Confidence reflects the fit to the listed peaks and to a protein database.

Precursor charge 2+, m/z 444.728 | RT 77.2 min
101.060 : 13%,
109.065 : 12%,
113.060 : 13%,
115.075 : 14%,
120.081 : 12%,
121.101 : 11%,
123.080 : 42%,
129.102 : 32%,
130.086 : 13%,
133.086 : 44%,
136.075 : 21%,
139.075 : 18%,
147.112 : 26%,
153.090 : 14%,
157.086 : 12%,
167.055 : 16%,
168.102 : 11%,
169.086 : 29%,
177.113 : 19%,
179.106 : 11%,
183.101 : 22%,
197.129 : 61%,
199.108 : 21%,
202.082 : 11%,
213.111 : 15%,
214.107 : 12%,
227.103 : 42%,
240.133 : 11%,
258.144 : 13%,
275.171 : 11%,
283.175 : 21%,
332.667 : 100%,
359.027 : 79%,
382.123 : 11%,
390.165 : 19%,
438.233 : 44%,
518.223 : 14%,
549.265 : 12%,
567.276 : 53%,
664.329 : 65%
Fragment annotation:
ion	m/z
y(1)	147.112
y(2)	275.171
y(3)	438.233
y(4)	567.276
y(5)	664.329
y(5)++	332.667
y(1)-H2O	129.102
y(1)-NH3	130.086
y(2)-NH3	258.144
y(4)-H2O	549.265
a(2)	197.129
int(PE-CO)	199.108
int(PE)	227.103
int(PEY)	390.165
int(PEYQ)	518.223
imm Y	136.075
Peptide call: [Gln->pyro-Glu]-QLPEYQK
How sure: 0.99
Mods: cyclisation to pyroglutamate on the N-terminus; Theoretical neutral mass: 887.4389 Da; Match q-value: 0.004; Organism: Vibrio cholerae; Observed mass: 887.441 Da; Residues whose order the peaks leave open: Q1-L2

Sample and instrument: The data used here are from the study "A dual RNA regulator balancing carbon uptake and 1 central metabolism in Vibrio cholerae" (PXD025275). Sampled organism(s): Vibrio cholerae O1 biovar El Tor str. N16961. Sample conditions: material: cell lysate immunoprecipitate; genotype: wild type with empty vector control; treatment: anti-FLAG pull-down; medium: LB; time: mid-log phase. The proteins underwent trypsin digestion. Acquisition: HCD on Q Exactive Plus.